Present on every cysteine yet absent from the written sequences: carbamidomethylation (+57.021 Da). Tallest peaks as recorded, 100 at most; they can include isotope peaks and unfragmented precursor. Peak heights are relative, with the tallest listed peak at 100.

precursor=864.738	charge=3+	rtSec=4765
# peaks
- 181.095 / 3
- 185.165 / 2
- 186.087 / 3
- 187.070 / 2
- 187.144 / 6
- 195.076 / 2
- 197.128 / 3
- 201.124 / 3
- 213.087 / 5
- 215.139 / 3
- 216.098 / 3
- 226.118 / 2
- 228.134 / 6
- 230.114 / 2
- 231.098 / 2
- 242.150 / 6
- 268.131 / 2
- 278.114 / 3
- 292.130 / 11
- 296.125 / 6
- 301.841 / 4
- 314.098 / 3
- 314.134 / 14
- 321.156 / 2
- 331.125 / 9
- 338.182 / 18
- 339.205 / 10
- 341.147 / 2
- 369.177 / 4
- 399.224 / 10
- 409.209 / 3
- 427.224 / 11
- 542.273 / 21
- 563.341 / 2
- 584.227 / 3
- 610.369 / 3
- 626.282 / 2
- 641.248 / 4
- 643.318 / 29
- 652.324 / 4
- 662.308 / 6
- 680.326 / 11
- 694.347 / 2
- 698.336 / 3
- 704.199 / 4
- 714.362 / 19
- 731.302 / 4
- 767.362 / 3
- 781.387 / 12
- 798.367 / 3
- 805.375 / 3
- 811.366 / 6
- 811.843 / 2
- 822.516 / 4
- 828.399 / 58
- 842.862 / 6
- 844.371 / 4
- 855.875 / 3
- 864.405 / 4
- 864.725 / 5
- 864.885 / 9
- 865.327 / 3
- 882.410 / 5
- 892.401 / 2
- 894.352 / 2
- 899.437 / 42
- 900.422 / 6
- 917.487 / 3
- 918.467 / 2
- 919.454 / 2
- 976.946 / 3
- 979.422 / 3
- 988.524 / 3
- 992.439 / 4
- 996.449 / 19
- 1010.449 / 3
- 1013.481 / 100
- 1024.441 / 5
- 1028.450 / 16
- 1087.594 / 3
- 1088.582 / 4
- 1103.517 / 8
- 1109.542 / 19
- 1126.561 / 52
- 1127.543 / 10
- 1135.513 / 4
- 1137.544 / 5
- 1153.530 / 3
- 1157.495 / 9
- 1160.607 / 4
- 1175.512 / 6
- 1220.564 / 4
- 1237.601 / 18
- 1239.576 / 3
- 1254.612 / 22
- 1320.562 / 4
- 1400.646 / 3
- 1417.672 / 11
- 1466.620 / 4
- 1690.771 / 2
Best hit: [Glu->pyro-Glu]-ETTIDGVSQDFYQLNANATGFYR (confidence 70%); else none of these (confidence 30%)
What each peak is: 186.09 [internal NA], 187.14 [internal TI-CO], 195.08 [b2-H2O], 197.13 [internal TI-H2O], 213.09 [b2], 215.14 [internal TI], 216.10 [internal SQ], 228.13 [internal LN], 230.11 [internal ATG], 242.15 [internal QL], 292.13 [internal YQ], 296.13 [b3-H2O], 314.13 [b3], 321.16 [y2-NH3], 331.13 [internal SQD], 338.18 [y2], 399.22 [a4], 409.21 [b4-H2O], 427.22 [b4], 542.27 [y4], 643.32 [y5], 680.33 [b7-H2O], 698.34 [b7], 714.36 [y6], 767.36 [b8-H2O], 811.37 [y7-NH3], 828.40 [y7], 882.41 [y8-NH3], 899.44 [y8], 996.45 [y9-NH3], 1010.45 [b10-H2O], 1013.48 [y9], 1028.45 [b10], 1109.54 [y10-NH3], 1126.56 [y10], 1157.50 [b11-H2O], 1175.51 [b11], 1237.60 [y11-NH3], 1254.61 [y11], 1320.56 [b12-H2O], 1400.65 [y12-NH3], 1417.67 [y12]

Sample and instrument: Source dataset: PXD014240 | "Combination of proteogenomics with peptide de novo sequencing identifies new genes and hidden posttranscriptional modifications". Sample origin: Sordaria macrospora. Conditions of this sample: strain: R19027 (wild type); genotype: wild type; genome: PRJNA391581; material: mycelium; time: 7 days; medium: BMM liquid medium; method: trypsin digestion, pH 8. The digesting enzyme was trypsin.